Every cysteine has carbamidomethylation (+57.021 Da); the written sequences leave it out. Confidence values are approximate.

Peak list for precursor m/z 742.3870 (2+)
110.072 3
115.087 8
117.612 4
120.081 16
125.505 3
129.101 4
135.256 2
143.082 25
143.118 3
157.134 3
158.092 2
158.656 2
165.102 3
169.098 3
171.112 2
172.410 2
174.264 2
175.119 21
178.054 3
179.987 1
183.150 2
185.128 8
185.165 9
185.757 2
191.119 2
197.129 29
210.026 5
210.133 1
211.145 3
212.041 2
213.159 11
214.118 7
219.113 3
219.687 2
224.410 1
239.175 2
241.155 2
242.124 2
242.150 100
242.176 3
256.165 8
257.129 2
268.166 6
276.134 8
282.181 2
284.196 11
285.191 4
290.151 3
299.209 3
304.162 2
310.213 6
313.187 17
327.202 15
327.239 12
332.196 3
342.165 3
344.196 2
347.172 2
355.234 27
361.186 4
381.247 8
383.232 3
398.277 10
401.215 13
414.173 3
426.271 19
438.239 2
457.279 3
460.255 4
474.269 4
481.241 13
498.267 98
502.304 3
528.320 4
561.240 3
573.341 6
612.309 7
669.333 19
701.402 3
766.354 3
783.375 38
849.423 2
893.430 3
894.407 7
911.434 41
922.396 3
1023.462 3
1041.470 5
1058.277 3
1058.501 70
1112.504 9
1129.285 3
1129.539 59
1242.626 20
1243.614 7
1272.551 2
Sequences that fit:
#1 AAVLAFQNGNPPER, 99%
Modifications: none; Monoisotopic mass: 1482.7579 Da; Precursor mass error: +1.0 ppm; Explained intensity: 77%; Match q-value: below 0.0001; Source protein: Small ribosomal subunit protein mS41 (LtaPh_3306500, A0A640KQY2); Location: 106-119; Observed mass: 1482.759 Da; Order taken from the database: none
Explained peaks:
115.087  a2
120.081  imm F
143.082  b2
143.118  int. AV-CO
157.134  int. LA-CO
158.092  y1-NH3
171.112  int. AV
175.119  y1
185.128  int. LA
185.165  int. VL-CO
191.119  int. AF-CO
213.159  int. VL
219.113  int. AF
242.150  b3
276.134  int. FQ
284.196  int. AVL
304.162  y2
327.239  a4
332.196  int. LAF
347.172  int. AFQ
355.234  b4
398.277  a5
401.215  y3
414.173  int. QNGN
426.271  b5
460.255  int. LAFQ
481.241  y4-NH3
498.267  y4
573.341  b6
612.309  y5
669.333  y6
701.402  b7
766.354  y7-NH3
783.375  y7
893.430  y8-H2O
894.407  y8-NH3
911.434  y8
1041.470  y9-NH3
1058.501  y9
1112.504  y10-NH3
1129.539  y10
1242.626  y11

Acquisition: The study's record names Leishmania tarentolae and Trypanosoma cruzi cruzi. Protease for the digest: trypsin. Setup: Q Exactive, HCD.